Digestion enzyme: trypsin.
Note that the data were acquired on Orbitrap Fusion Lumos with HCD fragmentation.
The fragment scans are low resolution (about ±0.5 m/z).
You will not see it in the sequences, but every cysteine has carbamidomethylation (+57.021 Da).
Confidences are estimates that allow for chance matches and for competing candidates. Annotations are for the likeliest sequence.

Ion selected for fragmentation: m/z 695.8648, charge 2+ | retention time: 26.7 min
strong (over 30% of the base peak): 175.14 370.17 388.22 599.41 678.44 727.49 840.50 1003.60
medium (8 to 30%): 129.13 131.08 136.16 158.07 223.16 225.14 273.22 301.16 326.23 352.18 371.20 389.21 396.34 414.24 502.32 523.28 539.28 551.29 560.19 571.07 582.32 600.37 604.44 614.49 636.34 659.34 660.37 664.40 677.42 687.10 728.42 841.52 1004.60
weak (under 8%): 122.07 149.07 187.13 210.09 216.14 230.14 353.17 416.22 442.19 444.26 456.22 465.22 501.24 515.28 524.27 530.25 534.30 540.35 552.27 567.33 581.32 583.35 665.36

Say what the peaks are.
175.14	y1
502.32	y4
599.41	y5
727.49	y6
840.50	y7
1003.60	y8
571.07	y9(2+)
614.49	y10(2+)
388.22	b3
551.29	b4
664.40	b5
158.07	y1-NH3
581.32	y5-H2O
582.32	y5-NH3
370.17	b3-H2O
534.30	b4-NH3
223.16	a2
523.28	a4
636.34	a5
687.10	p-H2O(2+)
371.20	b3-H2O M+1
389.21	b3 M+1
552.27	b4 M+1
583.35	y5-NH3 M+1
600.37	y5 M+1
665.36	b5 M+1
728.42	y6 M+1
841.52	y7 M+1
1004.60	y8 M+1

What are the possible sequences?
YSHYLKPPTER, probability 0.99

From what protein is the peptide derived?
Large ribosomal subunit protein uL15/eL18 domain-containing protein (Tb05.6E7.1030, Q57U68), residues 317 to 327.

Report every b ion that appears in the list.
b3, b4 and b5.

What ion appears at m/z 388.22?
m/z 388.22 is b3: the first 3 residues (YSH), charge 1+.